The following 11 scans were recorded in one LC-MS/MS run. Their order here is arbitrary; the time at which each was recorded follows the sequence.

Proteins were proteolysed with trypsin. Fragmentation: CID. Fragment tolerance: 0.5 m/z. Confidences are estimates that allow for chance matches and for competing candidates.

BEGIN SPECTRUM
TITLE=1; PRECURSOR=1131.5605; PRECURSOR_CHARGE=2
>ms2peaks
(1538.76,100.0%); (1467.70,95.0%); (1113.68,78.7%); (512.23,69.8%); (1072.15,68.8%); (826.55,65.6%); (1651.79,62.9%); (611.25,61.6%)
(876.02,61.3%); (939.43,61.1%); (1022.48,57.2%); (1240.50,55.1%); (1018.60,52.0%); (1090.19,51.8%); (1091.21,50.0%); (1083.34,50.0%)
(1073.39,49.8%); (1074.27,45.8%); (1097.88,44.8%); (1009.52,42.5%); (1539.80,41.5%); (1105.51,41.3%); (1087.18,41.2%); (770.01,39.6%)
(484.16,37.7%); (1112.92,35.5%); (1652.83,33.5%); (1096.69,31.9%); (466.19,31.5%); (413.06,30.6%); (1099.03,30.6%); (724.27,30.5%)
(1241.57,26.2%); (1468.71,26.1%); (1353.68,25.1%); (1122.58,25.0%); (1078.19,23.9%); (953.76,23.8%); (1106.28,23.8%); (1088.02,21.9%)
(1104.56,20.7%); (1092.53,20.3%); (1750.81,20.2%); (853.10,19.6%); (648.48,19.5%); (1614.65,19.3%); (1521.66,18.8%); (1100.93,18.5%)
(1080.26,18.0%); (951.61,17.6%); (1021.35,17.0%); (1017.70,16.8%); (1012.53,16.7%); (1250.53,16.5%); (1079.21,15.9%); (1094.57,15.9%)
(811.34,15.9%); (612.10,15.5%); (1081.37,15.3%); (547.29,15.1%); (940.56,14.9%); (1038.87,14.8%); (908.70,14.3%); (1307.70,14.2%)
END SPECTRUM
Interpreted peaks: y5 (547.29); y6 (648.48); y7 (811.34); y8 (939.43); y11 (1240.50); y12 (1353.68); y13 (1467.70); y14 (1538.76); y14 2+ (770.01); y15 (1651.79); y15 2+ (826.55); y16 (1750.81); y16 2+ (876.02); y19 2+ (1018.60); b4 (413.06); b5 (512.23); b6 (611.25); b7 (724.27); b10 (1022.48); b15 (1614.65); y14-NH3 (1521.66); a5 (484.16); precursor-H2O 2+ (1122.58); b6 13C (612.10); y8 13C (940.56); y11 13C (1241.57); y13 13C (1468.71); y14 13C (1539.80); y15 13C (1652.83)
Sequences that fit:
#1 (pyro)-QDEGVVIANLDADKYTSLAEK (0.99)
Elution time: 71.3 minutes

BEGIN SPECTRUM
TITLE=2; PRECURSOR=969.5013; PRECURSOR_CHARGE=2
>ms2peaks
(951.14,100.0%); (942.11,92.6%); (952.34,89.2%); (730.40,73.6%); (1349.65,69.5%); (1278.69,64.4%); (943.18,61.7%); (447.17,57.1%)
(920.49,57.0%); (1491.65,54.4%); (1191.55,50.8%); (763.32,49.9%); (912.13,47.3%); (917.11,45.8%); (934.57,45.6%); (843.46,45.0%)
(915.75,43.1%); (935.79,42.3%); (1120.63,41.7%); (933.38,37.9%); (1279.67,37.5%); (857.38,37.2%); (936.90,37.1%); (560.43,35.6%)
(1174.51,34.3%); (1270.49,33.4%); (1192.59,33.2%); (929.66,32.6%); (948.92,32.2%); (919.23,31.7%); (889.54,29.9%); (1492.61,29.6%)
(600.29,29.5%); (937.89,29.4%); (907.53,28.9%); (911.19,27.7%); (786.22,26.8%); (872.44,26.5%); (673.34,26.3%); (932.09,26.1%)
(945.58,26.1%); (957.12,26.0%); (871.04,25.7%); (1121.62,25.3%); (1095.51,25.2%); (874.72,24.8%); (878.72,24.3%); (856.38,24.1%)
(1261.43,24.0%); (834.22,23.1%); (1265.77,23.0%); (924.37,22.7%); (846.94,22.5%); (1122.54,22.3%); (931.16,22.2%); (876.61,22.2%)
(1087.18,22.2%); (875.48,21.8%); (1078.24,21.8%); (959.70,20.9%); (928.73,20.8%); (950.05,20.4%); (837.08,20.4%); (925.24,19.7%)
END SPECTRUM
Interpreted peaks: y4 (447.17); y6 (673.34); y7 (730.40); y8 (843.46); y10 (1120.63); y11 (1191.55); y12 (1278.69); y13 (1349.65); b10 (1095.51); b14 (1491.65); y10 13C (1121.62); y11 13C (1192.59); y12 13C (1279.67); b14 13C (1492.61)
Sequences that fit:
#1 EVVNFASANYLGLIGNEK (0.99)
Elution time: 74.4 minutes

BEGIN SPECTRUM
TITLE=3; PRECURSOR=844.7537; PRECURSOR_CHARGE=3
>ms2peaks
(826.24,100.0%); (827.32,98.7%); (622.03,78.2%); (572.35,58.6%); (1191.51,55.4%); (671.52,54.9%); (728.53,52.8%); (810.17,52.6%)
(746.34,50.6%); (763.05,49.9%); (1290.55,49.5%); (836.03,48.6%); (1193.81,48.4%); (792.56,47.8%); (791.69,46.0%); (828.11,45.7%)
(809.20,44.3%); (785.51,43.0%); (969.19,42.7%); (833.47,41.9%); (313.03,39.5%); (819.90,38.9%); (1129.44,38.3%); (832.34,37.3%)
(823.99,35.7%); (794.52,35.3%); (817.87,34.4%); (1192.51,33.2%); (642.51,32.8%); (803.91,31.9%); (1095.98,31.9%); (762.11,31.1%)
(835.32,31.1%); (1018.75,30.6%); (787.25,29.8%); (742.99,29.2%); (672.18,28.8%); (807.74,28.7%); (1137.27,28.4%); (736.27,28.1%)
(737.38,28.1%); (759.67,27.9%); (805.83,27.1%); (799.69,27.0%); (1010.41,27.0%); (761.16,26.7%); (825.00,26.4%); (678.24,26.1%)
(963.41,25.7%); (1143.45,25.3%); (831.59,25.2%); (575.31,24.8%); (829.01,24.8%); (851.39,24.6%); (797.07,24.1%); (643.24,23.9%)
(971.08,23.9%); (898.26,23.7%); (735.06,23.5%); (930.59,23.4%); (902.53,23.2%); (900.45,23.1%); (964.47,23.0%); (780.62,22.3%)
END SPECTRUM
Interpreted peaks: y5 (575.31); y8 (963.41); y10 (1191.51); y11 (1290.55); y16 2+ (900.45); y17 2+ (969.19); y18 2+ (1018.75); b11 (1143.45); b11 2+ (572.35); b12 2+ (622.03); b13 2+ (671.52); b14 2+ (728.53); b15 2+ (785.51); b20 3+ (735.06); b21 2+ (1137.27); b22 2+ (1193.81); b10-H2O or y18-NH3 2+ (1010.41); y10 13C (1192.51)
Sequences that fit:
#1 GVLNIVHGTHDVVNNIC(cam)DDEAIK (0.99)
Elution time: 56.5 minutes

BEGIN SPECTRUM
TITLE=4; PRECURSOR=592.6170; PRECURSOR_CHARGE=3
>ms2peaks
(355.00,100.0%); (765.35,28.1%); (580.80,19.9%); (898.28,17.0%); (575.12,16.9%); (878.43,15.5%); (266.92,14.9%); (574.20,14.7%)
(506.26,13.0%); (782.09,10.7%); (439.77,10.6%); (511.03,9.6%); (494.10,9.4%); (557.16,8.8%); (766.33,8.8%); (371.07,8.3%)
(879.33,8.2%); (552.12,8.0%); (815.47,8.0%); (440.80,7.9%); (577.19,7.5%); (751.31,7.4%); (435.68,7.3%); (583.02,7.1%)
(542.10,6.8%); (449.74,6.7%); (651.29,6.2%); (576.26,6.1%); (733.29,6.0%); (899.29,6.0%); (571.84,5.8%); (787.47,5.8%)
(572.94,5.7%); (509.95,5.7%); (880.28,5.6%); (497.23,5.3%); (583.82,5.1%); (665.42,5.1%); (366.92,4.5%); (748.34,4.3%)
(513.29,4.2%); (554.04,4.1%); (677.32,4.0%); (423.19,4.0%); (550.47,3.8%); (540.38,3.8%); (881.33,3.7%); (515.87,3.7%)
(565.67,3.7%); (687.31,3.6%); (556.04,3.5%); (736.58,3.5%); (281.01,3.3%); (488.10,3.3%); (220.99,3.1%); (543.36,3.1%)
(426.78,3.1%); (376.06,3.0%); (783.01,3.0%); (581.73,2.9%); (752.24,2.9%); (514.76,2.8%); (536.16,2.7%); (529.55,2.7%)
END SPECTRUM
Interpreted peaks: y3 (423.19); y4 (536.16); y5 (651.29); y6 (765.35); y7 (878.43); y7 2+ (439.77); y8 2+ (513.29); y9 2+ (557.16); y11 2+ (687.31); y13 2+ (787.47); b7 (751.31); b8 (898.28); b9 2+ (506.26); b7 13C (752.24); y6 13C (766.33); y7 13C (879.33); b8 13C (899.29)
Sequences that fit:
#1 AMSIM(ox)NSFINDIFEK (0.95)
Elution time: 90.0 minutes

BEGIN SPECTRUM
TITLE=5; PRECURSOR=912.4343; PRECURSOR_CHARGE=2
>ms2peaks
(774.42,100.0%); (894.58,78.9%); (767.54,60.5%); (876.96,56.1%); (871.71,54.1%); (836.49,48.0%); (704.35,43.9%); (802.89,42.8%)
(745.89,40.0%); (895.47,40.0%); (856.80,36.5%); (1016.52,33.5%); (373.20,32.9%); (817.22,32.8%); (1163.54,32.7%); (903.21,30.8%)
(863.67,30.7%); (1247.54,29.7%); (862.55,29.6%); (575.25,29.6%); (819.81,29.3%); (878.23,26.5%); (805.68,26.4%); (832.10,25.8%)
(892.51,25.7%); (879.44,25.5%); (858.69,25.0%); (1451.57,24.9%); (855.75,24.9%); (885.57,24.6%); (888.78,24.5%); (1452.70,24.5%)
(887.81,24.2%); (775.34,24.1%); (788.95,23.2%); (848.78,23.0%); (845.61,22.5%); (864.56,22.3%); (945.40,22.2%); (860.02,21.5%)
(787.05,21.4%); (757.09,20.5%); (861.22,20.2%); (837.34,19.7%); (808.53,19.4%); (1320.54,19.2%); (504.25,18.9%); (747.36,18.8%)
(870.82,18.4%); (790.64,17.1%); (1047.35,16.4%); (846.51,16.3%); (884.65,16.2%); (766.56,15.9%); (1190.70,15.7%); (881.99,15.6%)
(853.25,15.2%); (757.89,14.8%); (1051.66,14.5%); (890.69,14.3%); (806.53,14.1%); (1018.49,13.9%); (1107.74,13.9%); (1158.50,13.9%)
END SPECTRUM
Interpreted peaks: y3 (373.20); y4 (504.25); y5 (575.25); y6 (704.35); y7 (817.22); y8 (945.40); y9 (1016.52); y10 (1163.54); y13 2+ (745.89); y14 2+ (774.42); b12 (1320.54); b13 (1451.57); precursor-H2O 2+ (903.21); b13 13C (1452.70)
Sequences that fit:
#1 LYGPDDFAQLEAMPTR (0.99)
Elution time: 69.8 minutes

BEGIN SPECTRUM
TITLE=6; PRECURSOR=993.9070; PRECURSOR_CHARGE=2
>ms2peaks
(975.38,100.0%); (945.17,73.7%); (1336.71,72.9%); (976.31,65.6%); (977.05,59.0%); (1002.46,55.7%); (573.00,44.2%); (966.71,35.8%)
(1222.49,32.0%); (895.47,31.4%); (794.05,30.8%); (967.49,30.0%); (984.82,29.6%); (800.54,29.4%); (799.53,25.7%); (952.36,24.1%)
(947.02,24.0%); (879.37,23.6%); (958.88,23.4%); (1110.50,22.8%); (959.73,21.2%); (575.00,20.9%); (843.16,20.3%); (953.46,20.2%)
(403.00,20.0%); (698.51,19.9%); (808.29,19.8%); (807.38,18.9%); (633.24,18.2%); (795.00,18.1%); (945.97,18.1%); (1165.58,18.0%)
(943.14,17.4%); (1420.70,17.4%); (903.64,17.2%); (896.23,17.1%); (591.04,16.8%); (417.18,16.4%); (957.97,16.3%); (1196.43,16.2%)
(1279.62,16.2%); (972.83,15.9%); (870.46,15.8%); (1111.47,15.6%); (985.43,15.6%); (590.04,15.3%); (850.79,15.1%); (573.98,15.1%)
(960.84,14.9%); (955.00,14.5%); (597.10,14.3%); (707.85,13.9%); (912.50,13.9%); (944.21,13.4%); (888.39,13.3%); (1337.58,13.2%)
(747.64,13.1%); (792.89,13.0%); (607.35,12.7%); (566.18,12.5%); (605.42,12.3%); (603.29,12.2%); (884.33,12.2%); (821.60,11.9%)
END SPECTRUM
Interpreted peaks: y4 (417.18); y5 (603.29); y10 (888.39); y11 (945.17); y12 (1002.46); y13 (1165.58); y14 (1222.49); y15 (1279.62); y16 (1336.71); y19 2+ (807.38); y21 2+ (879.37); b8-H2O (633.24); y10-H2O or y21-H2O 2+ (870.46); precursor-H2O 2+ (984.82); y11 13C (945.97); y16 13C (1337.58)
Sequences that fit:
#1 GGDGSGGYGGGYGGGGGGGWGGQR (0.99)
Elution time: 39.6 minutes

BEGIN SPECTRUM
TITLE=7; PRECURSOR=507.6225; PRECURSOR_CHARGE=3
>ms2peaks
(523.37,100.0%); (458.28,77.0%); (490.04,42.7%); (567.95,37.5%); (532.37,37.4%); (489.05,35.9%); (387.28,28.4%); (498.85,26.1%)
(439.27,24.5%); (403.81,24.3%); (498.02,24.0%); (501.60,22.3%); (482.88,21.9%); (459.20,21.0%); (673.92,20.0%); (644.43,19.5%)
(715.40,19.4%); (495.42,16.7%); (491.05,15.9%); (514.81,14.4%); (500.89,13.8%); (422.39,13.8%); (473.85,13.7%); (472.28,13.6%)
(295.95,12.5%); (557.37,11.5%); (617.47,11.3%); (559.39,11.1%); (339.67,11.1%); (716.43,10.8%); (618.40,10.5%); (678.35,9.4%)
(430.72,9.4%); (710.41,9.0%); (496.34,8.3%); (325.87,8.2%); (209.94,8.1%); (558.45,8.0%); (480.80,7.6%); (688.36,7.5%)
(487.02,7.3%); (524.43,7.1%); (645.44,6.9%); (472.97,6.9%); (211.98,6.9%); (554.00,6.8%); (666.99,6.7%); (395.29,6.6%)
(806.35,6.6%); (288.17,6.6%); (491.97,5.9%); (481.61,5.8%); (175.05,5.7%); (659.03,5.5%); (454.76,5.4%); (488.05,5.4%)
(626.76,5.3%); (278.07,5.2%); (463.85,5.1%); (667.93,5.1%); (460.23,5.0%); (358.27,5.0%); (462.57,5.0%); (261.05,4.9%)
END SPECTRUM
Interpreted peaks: y1 (175.05); y2 (288.17); y3 (387.28); y4 (458.28); y5 (557.37); y6 (644.43); y7 (715.40); y7 2+ (358.27); y8 2+ (422.39); b6 (678.35); b6 2+ (339.67); b7 (806.35); b7 2+ (403.81); b8 2+ (439.27); b9 2+ (482.88); b10 2+ (532.37); b11 2+ (567.95); b12 2+ (617.47); b13 2+ (673.92); b9-H2O 2+ (473.85); b10-H2O 2+ (523.37); y4 13C (459.20); y6 13C (645.44); y7 13C (716.43)
Sequences that fit:
#1 LHAENIQASVAVLR (0.99)
Elution time: 44.8 minutes

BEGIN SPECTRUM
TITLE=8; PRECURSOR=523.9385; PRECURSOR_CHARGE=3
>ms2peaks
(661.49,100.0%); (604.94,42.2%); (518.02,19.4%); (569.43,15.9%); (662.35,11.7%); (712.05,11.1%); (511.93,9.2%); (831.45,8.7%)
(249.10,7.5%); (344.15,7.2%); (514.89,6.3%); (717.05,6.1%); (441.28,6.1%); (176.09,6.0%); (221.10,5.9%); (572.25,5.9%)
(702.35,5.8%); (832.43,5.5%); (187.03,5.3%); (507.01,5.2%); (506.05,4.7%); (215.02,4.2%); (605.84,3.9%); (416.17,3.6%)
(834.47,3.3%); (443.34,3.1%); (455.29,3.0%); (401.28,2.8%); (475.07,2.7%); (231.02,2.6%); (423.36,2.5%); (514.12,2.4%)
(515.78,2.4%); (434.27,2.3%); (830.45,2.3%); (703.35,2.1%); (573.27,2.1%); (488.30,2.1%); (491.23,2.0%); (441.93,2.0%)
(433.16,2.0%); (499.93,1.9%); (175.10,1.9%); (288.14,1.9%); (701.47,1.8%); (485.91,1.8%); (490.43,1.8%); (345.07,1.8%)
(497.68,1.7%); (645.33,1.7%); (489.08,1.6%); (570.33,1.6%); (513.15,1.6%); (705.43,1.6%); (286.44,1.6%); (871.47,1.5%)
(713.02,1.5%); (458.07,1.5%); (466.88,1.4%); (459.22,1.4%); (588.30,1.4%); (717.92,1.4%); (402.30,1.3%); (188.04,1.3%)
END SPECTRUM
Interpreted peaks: y5 (572.25); y8 2+ (455.29); y9 2+ (511.93); y10 2+ (569.43); y11 2+ (604.94); y12 2+ (661.49); y13 2+ (712.05); b2 (249.10); b8 2+ (443.34); b2-H2O (231.02); a2 (221.10); precursor-H2O 3+ (518.02); y5 13C (573.27)
Sequences that fit:
#1 FTIADLSHLPNADR (0.99)
Elution time: 61.3 minutes

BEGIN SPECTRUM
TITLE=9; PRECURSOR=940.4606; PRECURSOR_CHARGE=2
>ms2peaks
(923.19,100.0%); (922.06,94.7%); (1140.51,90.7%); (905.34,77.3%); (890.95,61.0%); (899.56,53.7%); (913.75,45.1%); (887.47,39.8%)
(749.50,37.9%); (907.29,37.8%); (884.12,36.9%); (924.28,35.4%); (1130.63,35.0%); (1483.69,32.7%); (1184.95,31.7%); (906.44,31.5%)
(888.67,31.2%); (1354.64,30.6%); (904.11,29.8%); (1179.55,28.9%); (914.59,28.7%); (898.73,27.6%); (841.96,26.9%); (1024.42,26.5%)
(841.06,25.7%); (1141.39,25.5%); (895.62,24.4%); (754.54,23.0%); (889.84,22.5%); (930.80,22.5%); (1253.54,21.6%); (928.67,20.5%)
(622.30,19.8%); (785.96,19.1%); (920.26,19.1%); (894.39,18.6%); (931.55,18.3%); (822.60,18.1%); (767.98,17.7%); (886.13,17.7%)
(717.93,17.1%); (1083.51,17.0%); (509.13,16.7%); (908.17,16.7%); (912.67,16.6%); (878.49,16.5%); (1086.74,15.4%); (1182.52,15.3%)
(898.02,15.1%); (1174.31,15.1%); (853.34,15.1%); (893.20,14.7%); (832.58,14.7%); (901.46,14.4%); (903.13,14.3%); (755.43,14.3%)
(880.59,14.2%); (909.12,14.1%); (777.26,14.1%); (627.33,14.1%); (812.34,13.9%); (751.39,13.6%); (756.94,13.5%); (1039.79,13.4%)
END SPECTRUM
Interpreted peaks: y4 (509.13); y5 (622.30); y7 (822.60); y8 (923.19); y9 (1083.51); y10 (1140.51); y11 (1253.54); y12 (1354.64); y13 (1483.69); y16 2+ (884.12); b6 (627.33); precursor-H2O 2+ (931.55); y8 13C (924.28); y10 13C (1141.39)
Sequences that fit:
#1 LPSVETLGC(cam)TTVIC(cam)SDK (0.99)
Elution time: 58.8 minutes

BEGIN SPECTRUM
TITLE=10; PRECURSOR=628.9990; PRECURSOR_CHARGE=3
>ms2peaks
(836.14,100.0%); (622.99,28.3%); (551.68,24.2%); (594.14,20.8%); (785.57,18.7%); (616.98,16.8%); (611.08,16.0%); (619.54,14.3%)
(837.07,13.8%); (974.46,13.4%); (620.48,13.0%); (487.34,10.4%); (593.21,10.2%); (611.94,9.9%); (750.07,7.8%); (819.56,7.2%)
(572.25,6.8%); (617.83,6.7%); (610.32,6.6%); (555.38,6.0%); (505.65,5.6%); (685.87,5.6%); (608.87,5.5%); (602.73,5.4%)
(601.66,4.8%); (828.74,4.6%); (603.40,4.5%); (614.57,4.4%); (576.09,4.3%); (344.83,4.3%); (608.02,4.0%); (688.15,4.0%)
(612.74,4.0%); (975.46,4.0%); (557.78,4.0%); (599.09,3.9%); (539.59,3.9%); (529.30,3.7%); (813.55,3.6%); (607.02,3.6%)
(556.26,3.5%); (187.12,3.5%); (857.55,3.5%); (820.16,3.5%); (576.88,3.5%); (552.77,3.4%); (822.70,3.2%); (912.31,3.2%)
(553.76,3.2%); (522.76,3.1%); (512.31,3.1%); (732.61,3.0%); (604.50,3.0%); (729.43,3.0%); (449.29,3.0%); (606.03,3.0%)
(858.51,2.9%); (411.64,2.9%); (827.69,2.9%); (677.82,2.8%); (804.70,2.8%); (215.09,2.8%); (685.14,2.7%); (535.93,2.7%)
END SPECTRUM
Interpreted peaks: y9 2+ (449.29); y11 2+ (555.38); y14 2+ (750.07); y15 2+ (785.57); y16 2+ (836.14); a2 (187.12); b10 2+ or y16-H2O 3+ (551.68)
Sequences that fit:
#1 TLTAEEMVLLSGAHTVGR (0.98)
Elution time: 61.5 minutes

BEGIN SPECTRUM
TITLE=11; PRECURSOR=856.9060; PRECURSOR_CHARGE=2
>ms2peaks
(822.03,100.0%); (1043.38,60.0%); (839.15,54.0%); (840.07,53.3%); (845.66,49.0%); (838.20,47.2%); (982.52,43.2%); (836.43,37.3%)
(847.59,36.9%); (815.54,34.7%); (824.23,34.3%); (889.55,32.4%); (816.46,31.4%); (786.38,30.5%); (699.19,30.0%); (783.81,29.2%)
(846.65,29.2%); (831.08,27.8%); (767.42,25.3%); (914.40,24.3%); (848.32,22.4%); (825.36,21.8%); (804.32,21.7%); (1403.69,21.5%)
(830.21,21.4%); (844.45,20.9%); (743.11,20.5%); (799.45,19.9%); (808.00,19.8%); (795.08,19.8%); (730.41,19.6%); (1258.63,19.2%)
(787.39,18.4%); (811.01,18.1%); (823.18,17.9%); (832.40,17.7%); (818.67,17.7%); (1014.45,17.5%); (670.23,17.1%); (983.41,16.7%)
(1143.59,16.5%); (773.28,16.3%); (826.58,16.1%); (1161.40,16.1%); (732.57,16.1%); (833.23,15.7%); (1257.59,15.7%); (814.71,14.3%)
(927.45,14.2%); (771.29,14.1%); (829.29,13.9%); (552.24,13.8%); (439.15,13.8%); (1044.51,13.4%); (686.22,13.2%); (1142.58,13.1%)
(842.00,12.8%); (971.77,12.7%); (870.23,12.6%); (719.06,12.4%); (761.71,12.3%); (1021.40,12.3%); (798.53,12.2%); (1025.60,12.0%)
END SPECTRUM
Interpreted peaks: y4 (552.24); y5 (699.19); y6 (786.38); y7 (914.40); y8 (1043.38); y9 (1142.58); y10 (1257.59); y12 2+ (743.11); b6 (670.23); b8 (927.45); b9 (1014.45); b10 (1161.40); b12 (1403.69); b10-H2O (1143.59); y3 or b4-NH3 (439.15); b7 or y13 2+ (799.45); precursor-H2O 2+ (847.59); y6 13C (787.39); y8 13C (1044.51)
Sequences that fit:
#1 DLLNDVEQSM(ox)IEYK (0.99)
Elution time: 85.7 minutes